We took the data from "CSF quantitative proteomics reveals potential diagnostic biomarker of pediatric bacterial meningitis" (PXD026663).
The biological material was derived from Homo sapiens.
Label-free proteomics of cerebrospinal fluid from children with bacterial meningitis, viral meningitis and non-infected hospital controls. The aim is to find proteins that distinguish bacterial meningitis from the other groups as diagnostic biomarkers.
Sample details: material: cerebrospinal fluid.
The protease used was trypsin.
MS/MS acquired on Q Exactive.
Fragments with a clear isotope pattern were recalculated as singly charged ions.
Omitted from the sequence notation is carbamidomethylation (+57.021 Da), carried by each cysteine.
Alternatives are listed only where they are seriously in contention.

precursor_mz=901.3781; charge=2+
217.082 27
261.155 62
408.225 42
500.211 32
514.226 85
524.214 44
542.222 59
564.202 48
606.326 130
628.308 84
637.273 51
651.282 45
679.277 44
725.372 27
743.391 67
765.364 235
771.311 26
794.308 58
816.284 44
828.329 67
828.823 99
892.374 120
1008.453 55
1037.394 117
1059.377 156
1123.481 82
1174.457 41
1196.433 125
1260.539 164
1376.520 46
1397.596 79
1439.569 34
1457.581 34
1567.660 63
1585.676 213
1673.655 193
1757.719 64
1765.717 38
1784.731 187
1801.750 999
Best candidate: TDTSHHDQDHPTFNK with a sodium ion in place of a proton (+21.982 Da); the site is not settled
Match probability: 90%
Source protein: Alpha-1-antitrypsin (SERPINA1, P01009); Location: 35-49; Observed mass: 1800.742 Da
Matched peaks: 217.082: b2, 261.155: y2, 408.225: y3, 514.226: a5, 524.214: b5-H2O, 542.222: b5, 606.326: y5, 651.282: a6, 679.277: b6, 725.372: y6-H2O, 743.391: y6, 771.311: b13(2+), 794.308: b7, 828.329: b14(2+), 892.374: precursor-H2O(2+), 1008.453: y8, 1059.377: b9, 1123.481: y9, 1196.433: b10, 1260.539: y10, 1376.520: b12-H2O, 1397.596: y11, 1567.660: y13-H2O, 1585.676: y13, 1801.750: precursor